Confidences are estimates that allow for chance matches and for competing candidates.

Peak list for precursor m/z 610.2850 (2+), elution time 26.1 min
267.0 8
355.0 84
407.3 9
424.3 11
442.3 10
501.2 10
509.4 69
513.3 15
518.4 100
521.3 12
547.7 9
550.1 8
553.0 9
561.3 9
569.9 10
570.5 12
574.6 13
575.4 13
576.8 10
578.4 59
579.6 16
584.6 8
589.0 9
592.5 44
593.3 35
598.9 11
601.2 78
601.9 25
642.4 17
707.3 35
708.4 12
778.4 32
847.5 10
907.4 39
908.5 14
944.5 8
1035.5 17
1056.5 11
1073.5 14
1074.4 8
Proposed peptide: ALQEAEGNMEK (confidence 0.99)
Chemical formula: C49H82N14O20S
Monoisotopic mass: 1218.5551 Da
Mass error: +0.3 ppm
Matched intensity: 57%
Backbone bonds with an ion: 9 of 10
Source protein: Elongation factor Ts (tsf, Q185S9)
Precursor neutral mass: 1218.555 Da
Residues the ladder does not order: A1-L2
Interpreted peaks:
407.3: y3
521.3: y4
578.4: y5
707.3: y6
778.4: y7
907.4: y8
1035.5: y9
518.4: y9^2
442.3: b4
513.3: b5
642.4: b6
944.5: b9
1073.5: b10
561.3: y5-NH3
424.3: b4-H2O
1056.5: b10-NH3
601.2: precursor-H2O^2
579.6: y5+i
708.4: y6+i
908.5: y8+i
1074.4: b10+i

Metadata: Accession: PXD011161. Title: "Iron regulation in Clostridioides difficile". Origin (species): Clostridioides difficile 050-P50-2011. Sample conditions: material: cells (cytoplasmic proteome); genotype: wild type; treatment: high iron; dose: 15 µM iron; time: exponential growth phase; medium: Clostridium difficile minimal medium (CDMM). The peptides result from digestion with trypsin. Acquisition details: instrument LTQ Orbitrap Elite, fragmentation CID. The fragment scans are low resolution (about ±0.5 m/z).